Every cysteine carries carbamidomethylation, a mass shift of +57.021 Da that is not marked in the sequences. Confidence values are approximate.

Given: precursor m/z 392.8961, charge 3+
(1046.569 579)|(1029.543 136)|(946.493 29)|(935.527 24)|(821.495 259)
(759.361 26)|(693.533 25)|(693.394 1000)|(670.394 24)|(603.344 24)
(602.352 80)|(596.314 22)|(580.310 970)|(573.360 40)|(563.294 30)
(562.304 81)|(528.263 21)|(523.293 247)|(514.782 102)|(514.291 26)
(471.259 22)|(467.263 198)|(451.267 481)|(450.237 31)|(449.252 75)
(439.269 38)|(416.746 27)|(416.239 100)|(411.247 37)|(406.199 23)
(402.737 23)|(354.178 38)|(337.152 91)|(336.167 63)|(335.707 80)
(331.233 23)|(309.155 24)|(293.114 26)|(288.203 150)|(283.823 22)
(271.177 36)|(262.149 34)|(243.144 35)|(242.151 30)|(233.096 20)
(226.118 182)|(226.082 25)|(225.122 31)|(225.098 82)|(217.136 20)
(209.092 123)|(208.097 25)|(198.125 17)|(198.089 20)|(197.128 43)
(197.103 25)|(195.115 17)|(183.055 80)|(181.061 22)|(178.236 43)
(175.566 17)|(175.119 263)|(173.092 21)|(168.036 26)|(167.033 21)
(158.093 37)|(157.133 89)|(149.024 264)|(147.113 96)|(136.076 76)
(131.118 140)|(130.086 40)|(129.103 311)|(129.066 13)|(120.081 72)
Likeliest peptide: LQNKLEYLR - 99%
Formula: C53H89N15O15
Share of listed intensity explained: 60%
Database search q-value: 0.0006
Fragment ions:
ion	m/z
immonium Y	136.076
y1-NH3	158.093
y1	175.119
b2-NH3	225.122
b2	242.151
int NK	243.144
y2-NH3	271.177
y2	288.203
int EY	293.114
y6-NH3(2+)	402.737
int LEY	406.199
y6(2+)	411.247
y3	451.267
b4-NH3	467.263
y8-H2O(2+)	523.293
y4-H2O	562.304
y4	580.310
y5	693.394
y6	821.495
y7	935.527
y8-NH3	1046.569

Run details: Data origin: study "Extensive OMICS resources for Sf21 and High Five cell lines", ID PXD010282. Species listed for the study: Spodoptera frugiperda and Trichoplusia ni. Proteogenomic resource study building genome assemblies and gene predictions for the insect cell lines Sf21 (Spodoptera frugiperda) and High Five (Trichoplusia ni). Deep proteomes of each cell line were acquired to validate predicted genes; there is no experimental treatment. Sample conditions: strain: High Five; material: cells; extract: tryptic peptides, high pH reversed-phase prefractionated; method: MaxQuant Andromeda peak list, HCD FTMS. Cleaved with trypsin. Processing: isotope clusters collapsed and converted to charge 1; other peaks left as measured.